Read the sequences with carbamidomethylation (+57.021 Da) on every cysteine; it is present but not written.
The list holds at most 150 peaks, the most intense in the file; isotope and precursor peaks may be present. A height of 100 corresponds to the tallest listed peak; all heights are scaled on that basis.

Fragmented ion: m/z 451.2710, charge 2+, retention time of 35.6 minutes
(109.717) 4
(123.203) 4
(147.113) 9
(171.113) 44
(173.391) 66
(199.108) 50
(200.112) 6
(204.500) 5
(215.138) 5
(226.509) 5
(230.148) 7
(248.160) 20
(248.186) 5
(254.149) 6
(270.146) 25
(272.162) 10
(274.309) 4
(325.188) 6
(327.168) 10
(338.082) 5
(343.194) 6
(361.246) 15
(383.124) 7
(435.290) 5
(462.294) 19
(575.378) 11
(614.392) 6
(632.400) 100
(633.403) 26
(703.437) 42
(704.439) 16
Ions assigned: 147.113: y1 +K | 248.160: y2 +T | 361.246: y3 +I | 462.294: y4 +T | 575.378: y5 +L | 632.400: y6 +G | 703.437: y7 +A | 199.108: b2 +[+27.9949]-GI | 270.146: b3 +A | 327.168: b4 +G | 230.148: y2-H2O | 614.392: y6-H2O | 171.113: a2 | 215.138: internal LT | 254.149: internal GLT-H2O | 272.162: internal GLT | 200.112: b2 iso1 | 633.403: y6 iso1 | 704.439: y7 iso1
Top hit: [+27.9949]-GIAGLTITK
Conf.: 90%
Next best: n/a
PTMs: formylation on the N-terminus | Formula: C40H72N10O13 | Error: -0.6 ppm | Share of listed intensity explained: 78% | Bonds covered: 7 of 8 | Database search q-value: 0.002 | From protein: Uncharacterized protein (FEAC_00890, A0A0D8FYY8) | Precursor neutral mass: 900.527 Da | Residues whose order the peaks leave open: G1-I2

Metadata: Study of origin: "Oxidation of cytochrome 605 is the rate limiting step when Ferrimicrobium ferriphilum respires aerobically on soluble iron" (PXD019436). The sample originates from Ferrimicrobium acidiphilum DSM 19497. Sample details: run type: fraction series; strain: DSM 19497; material: cells; fraction: basic reverse phase fraction 10. Cleaved with trypsin. Spectra were acquired by HCD fragmentation; the instrument was Orbitrap Fusion.